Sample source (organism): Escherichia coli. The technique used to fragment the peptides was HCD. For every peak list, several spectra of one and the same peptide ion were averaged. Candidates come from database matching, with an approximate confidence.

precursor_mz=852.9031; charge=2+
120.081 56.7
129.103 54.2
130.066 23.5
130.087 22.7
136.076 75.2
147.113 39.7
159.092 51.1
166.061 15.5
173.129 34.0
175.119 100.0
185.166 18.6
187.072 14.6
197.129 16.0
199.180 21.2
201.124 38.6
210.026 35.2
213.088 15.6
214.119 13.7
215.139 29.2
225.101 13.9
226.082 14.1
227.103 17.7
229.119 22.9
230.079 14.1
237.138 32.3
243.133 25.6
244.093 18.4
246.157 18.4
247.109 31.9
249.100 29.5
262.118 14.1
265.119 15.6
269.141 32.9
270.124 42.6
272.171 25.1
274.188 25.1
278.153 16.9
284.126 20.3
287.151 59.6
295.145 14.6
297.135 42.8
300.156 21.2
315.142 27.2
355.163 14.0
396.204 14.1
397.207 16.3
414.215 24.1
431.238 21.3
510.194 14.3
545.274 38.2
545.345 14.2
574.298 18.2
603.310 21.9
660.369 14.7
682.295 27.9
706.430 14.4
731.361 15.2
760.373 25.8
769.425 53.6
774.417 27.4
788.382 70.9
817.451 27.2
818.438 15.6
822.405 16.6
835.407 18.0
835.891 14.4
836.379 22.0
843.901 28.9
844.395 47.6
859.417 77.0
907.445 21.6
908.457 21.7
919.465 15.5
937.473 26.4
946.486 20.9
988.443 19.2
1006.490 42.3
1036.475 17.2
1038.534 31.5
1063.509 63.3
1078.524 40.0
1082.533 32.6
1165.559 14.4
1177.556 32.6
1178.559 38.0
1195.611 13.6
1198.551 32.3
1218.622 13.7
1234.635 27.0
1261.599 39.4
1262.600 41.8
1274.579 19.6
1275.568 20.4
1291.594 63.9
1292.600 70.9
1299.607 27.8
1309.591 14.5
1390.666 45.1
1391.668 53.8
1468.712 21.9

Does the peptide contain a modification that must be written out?
No modifications to list.

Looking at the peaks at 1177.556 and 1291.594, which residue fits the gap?
The difference is 114.038, which corresponds to asparagine (N), residue mass 114.043.

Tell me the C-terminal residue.
Arginine, written R.

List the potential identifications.
QWVNNGFAGWNGQAR
How sure: 0.99

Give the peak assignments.
y1	175.119
y2	246.157
y4	431.238
y6	731.361
y7	788.382
y8	859.417
y9	1006.490
y10	1063.509
y11	1177.556
y12	1291.594
y13	1390.666
b3	414.215
b11	1274.579
b2-H2O	297.135
b3-H2O	396.204
b6-NH3	682.295
a2	287.151
parent-H2O²⁺	843.901
parent-NH3²⁺	844.395
internal AGW	315.142
F immonium	120.081
W immonium	159.092
y11 iso1	1178.559
b11 iso1	1275.568
y12 iso1	1292.600
y13 iso1	1391.668